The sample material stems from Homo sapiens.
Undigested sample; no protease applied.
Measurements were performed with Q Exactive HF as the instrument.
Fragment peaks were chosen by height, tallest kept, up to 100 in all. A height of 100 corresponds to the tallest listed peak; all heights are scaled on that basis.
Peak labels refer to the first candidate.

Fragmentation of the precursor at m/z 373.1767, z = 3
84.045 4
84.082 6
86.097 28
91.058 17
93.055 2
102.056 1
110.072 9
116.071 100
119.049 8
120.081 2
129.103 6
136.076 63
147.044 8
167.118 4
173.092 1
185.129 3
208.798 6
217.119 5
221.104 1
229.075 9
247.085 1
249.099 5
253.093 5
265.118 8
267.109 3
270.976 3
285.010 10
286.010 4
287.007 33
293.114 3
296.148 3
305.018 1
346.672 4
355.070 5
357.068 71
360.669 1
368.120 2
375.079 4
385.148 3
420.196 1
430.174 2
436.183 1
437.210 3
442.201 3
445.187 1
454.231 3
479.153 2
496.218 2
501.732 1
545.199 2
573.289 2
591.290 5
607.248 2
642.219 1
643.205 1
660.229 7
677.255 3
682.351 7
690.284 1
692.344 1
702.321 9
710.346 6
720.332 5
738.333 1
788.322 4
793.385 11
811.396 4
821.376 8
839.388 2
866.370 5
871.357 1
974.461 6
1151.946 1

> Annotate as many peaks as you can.
116.071: y1 +P, 217.119: y2 +T, 293.114: b2 +YE, 430.174: b3 +H, 545.199: b4 +D, 660.229: b5 +D, 788.322: b6 +K, 501.732: b8++ +LT, 642.219: b5-H2O, 442.201: b7-H2O++, 265.118: a2, 249.099: int(EH-H2O), 253.093: int(HD), 267.109: int(EH), 368.120: int(HDD), 496.218: int(HDDK), 84.045: imm E-H2O, 84.082: imm K-NH3, 86.097: imm L/I, 102.056: imm E, 110.072: imm H, 136.076: imm Y

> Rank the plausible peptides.
YEHDDKLTP, high

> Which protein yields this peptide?
Radixin (RDX, P35241), residues 228 to 236.

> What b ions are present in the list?
b2, b3, b4, b5, b6 and b8.